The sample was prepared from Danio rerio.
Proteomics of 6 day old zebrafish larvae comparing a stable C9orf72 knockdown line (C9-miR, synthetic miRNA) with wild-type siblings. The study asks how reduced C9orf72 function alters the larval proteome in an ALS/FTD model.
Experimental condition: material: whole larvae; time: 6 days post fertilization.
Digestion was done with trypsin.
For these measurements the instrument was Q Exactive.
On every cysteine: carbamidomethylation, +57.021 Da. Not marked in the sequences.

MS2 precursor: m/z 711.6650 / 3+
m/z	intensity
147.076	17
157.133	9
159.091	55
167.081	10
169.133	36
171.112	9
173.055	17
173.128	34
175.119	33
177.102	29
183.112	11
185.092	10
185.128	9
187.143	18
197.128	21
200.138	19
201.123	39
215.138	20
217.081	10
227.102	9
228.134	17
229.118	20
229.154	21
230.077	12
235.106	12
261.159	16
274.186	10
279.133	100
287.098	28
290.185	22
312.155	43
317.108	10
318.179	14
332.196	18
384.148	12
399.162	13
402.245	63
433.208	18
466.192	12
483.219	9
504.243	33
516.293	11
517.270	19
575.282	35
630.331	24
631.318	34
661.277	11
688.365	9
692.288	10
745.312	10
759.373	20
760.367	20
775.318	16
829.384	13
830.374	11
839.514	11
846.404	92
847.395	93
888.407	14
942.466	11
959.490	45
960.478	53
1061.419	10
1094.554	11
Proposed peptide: DGNPVDFSDNILSENNGAVR, 99%
Elemental formula: C88H137N27O35; Explained intensity: 33%; Backbone bonds with an ion: 14 of 19; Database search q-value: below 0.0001; From protein: Titin isoform X1 (ttn.1, A0AC58GHJ4); Position in protein: 2083-2102; Taxon: Danio rerio
Assigned peaks: 846.40: y8, 402.25: y4, 959.49: y9, 312.16: int PVD, 175.12: y1, 287.10: b3, 630.33: y6, 759.37: y7, 228.13: int GAV, 173.06: b2, 829.38: y8-NH3, 384.15: b4, 466.19: b5-NH3, 516.29: y5, 661.28: int PVDFSD, 942.47: y9-NH3, 1061.42: b10, 317.11: int SDN, 745.31: b7, 274.19: y2, 483.22: b5